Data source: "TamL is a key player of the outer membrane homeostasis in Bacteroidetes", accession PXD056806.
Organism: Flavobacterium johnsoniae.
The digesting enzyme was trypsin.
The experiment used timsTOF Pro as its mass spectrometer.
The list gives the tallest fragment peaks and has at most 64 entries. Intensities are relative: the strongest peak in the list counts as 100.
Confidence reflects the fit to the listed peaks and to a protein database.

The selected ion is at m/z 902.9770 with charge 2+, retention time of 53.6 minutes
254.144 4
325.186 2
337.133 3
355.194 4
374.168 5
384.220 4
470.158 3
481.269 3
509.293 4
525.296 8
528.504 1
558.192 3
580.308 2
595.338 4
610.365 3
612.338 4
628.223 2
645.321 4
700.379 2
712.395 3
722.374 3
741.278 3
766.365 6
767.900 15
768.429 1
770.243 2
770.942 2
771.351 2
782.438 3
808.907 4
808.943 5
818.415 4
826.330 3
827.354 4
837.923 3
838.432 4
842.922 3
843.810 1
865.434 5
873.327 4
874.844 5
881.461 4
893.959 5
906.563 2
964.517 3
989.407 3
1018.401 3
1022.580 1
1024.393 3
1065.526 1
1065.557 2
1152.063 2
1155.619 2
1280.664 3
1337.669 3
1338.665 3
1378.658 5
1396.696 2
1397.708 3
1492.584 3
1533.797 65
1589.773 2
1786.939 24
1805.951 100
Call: IGTPVGSQTVVDANGYVK
Confidence in the match: 0.99
PTMs: none
Molecular formula: C79H129N21O27
Monoisotopic mass: 1803.9367 Da
Precursor mass error: +1.5 ppm
Bond coverage: 10 of 17
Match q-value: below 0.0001
Protein match: Starch-binding associating with outer membrane (SAMN05444388_102377, A0A1M5J402)
Organism: Flavobacterium johnsoniae
Stretches of unproven order: I1-T3, P4-V5, D12-A13, N14-G15, Y16-K18
Ion assignments:
254.144 4 n/a
325.186 2 n/a
337.133 3 n/a
355.194 4 internal-GTPV
374.168 5 internal-GSQT
384.220 4 n/a
470.158 3 n/a
481.269 3 n/a
509.293 4 n/a
525.296 8 b6
528.504 1 n/a
558.192 3 n/a
580.308 2 y5
595.338 4 n/a
610.365 3 n/a
612.338 4 b7
628.223 2 n/a
645.321 4 n/a
700.379 2 n/a
712.395 3 n/a
722.374 3 b8-H2O
741.278 3 n/a
766.365 6 y7
767.900 15 n/a
768.429 1 n/a
770.243 2 n/a
770.942 2 n/a
771.351 2 n/a
782.438 3 n/a
808.907 4 y16-H2O(2+)
808.943 5 n/a
818.415 4 n/a
826.330 3 n/a
827.354 4 n/a
837.923 3 y17-NH3(2+)
838.432 4 y17-NH3(2+) M+1
842.922 3 n/a
843.810 1 n/a
865.434 5 y8
873.327 4 n/a
874.844 5 n/a
881.461 4 n/a
893.959 5 precursor-H2O(2+)
906.563 2 n/a
964.517 3 y9
989.407 3 n/a
1018.401 3 n/a
1022.580 1 n/a
1024.393 3 n/a
1065.526 1 n/a
1065.557 2 y10
1152.063 2 n/a
1155.619 2 n/a
1280.664 3 y12
1337.669 3 y13
1338.665 3 y13 M+1
1378.658 5 n/a
1396.696 2 b15
1397.708 3 b15 M+1
1492.584 3 n/a
1533.797 65 y15
1589.773 2 n/a
1786.939 24 n/a
1805.951 100 n/a